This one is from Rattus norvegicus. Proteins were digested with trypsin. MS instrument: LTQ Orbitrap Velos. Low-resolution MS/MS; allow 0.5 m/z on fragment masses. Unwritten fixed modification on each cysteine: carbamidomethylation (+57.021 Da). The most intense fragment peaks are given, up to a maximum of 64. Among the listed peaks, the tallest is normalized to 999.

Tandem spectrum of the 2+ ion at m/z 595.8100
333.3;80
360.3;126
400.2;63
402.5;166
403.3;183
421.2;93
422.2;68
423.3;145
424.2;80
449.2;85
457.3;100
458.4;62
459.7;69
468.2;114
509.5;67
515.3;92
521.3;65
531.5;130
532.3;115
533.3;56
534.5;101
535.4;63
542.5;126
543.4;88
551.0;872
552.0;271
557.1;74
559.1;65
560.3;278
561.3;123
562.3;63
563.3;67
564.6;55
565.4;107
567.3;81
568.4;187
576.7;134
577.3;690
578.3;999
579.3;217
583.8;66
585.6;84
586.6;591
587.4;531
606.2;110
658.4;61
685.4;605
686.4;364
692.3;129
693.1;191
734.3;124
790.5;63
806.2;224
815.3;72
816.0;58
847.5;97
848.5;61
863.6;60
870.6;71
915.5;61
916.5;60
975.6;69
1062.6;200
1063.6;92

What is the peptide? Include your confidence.
KSQLQGSESAR
Confidence: secure, 99%

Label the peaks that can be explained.
y3 = 333.3; y6 = 606.2; y7 = 734.3; y8 = 847.5; y9 = 975.6; y10 = 1062.6; b4 = 457.3; b5-H2O = 567.3; b5-NH3 = 568.4; parent-H2O 2+ = 586.6; y8 M+1 = 848.5; y10 M+1 = 1063.6

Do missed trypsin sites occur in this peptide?
Uncut after K1; total 1.

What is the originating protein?
Hepatoma-derived growth factor-related protein 2 (Hdgfl2, Q925G1), residues 411 to 421 (not unique: other genes encoding it, 1).

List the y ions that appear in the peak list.
y3, y6, y7, y8, y9 and y10.

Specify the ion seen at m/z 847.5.
Identity of m/z 847.5: y8 - the last 8 residues (LQGSESAR), charge 1+.